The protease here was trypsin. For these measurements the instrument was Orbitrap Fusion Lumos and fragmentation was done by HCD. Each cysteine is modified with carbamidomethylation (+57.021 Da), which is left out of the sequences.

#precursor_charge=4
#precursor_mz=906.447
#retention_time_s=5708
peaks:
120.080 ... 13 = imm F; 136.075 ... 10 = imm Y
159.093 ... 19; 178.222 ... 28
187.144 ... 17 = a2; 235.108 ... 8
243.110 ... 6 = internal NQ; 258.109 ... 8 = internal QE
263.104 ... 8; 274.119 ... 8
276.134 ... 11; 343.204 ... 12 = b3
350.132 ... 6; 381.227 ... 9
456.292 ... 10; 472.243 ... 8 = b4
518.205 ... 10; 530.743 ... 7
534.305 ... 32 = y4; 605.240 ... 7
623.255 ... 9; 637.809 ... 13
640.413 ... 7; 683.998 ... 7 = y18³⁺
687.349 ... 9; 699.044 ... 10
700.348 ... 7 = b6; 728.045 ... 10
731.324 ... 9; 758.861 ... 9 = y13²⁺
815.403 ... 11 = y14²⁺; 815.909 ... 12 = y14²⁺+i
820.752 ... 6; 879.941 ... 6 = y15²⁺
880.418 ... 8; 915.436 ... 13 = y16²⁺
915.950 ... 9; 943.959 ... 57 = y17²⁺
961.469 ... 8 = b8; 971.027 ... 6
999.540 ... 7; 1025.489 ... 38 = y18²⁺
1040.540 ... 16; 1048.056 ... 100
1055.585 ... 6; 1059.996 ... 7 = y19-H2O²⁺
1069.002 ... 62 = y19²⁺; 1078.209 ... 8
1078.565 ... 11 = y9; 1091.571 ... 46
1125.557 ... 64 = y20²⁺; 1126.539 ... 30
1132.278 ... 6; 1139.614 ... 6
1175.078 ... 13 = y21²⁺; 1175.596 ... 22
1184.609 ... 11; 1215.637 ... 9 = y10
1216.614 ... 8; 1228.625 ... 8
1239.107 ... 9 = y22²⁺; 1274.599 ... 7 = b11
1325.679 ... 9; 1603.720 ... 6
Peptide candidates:
1) TIQELDNFANQVLSYGAELDADHPGFKDPVYR - 99%
Chemical formula: C162H240N42O53 | Theoretical neutral mass: 3621.7376 Da | Intensity explained: 47% | Backbone bonds with an ion: 17 of 31